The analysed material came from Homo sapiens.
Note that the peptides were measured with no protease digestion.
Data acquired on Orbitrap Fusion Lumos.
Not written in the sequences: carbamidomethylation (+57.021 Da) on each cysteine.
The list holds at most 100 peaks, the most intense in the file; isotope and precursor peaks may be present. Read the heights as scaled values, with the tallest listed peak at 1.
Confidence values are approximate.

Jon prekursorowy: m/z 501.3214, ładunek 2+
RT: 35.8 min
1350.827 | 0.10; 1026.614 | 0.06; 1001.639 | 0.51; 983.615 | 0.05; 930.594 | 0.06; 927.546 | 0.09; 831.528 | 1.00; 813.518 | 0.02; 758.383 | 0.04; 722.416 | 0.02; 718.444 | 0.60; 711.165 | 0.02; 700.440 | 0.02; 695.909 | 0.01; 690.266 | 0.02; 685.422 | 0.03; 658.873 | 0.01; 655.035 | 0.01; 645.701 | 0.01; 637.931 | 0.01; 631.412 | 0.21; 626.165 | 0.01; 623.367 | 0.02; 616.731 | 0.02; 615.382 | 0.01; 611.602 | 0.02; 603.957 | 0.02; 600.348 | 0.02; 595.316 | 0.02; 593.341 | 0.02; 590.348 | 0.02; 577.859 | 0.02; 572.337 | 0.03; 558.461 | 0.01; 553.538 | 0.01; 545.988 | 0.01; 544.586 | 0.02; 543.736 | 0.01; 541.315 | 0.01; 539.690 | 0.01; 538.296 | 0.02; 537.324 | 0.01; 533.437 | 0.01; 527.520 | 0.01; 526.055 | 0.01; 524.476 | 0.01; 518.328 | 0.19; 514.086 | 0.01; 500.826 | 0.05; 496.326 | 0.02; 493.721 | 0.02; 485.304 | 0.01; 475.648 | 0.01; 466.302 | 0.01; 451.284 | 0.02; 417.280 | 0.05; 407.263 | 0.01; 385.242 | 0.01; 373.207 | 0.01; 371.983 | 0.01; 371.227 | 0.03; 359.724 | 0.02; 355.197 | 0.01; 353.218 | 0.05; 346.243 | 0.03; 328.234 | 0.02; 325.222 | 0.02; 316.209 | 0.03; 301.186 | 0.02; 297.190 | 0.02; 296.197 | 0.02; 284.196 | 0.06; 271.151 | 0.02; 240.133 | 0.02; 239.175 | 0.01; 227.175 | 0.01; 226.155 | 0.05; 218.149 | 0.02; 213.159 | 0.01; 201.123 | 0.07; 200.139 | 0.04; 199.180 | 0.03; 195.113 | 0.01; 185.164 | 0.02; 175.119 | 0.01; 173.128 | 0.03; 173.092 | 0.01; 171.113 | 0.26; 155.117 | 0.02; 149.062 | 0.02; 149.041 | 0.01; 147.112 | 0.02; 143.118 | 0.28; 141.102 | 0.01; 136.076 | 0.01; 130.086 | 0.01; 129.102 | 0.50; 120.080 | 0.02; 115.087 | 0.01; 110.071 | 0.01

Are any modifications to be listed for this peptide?
No reportable modification.

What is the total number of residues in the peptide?
It contains 10 residues.

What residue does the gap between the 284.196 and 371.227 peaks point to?
The gap equals 87.031 and corresponds to serine (S), which has a residue mass of 87.032.

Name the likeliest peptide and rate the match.
AVLSITAKAK - 99%

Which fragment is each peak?
  129.10 y1-H2O
  130.09 y1-NH3
  143.12 a2
  147.11 y1
  171.11 b2
  173.09 internal TA
  185.16 internal VL-CO
  200.14 y2-H2O
  201.12 y2-NH3
  213.16 internal VL
  218.15 y2
  284.20 b3
  301.19 internal TAK
  316.21 y6²⁺
  328.23 y3-H2O
  346.24 y3
  353.22 b4-H2O
  359.72 y7²⁺
  371.23 b4
  373.21 internal SITA
  407.26 y8-H2O²⁺
  417.28 y4
  466.30 b5-H2O
  518.33 y5
  631.41 y6
  700.44 y7-H2O
  718.44 y7
  813.52 y8-H2O
  831.53 y8
  930.59 y9
  1001.64 prec

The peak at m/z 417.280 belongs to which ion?
m/z: 417.280 | Ion: y4 | Description: the last 4 residues (AKAK), charge 1+

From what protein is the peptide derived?
26S proteasome non-ATPase regulatory subunit 1 (PSMD1, Q99460), residues 831 to 840.

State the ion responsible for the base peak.
The peak at m/z 831.528 is y8: the last 8 residues (LSITAKAK), charge 1+.

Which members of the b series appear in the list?
b2, b3 and b4.